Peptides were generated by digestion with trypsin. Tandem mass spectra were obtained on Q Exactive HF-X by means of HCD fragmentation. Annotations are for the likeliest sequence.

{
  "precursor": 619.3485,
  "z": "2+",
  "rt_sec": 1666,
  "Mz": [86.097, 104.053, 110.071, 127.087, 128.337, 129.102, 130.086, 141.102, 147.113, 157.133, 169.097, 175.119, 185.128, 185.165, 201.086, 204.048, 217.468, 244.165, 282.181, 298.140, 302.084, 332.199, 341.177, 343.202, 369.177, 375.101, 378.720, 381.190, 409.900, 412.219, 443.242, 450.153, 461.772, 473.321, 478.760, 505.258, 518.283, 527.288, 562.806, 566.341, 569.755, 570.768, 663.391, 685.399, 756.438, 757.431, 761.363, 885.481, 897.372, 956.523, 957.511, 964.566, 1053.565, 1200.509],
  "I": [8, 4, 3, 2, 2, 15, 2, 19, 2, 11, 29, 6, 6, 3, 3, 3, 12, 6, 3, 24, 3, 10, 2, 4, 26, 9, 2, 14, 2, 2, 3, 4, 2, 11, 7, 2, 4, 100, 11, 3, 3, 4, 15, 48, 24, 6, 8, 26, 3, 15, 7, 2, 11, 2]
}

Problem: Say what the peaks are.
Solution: 175.12 (y1); 473.32 (y4); 685.40 (y6); 343.20 (y6^2+); 756.44 (y7); 378.72 (y7^2+); 885.48 (y8); 443.24 (y8^2+); 956.52 (y9); 478.76 (y9^2+); 1053.57 (y10); 527.29 (y10^2+); 562.81 (y11^2+); 185.13 (b2); 282.18 (b3); 518.28 (y10-H2O^2+); 157.13 (a2); 141.10 (int. AP-CO); 169.10 (int. AP); 201.09 (int. AE); 298.14 (int. PAE); 369.18 (int. APAE); 412.22 (int. PDAK); 86.10 (L/I immonium)

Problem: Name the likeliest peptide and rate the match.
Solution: IAPAEAPDAKVR
Match confidence: confident
Competing matches: -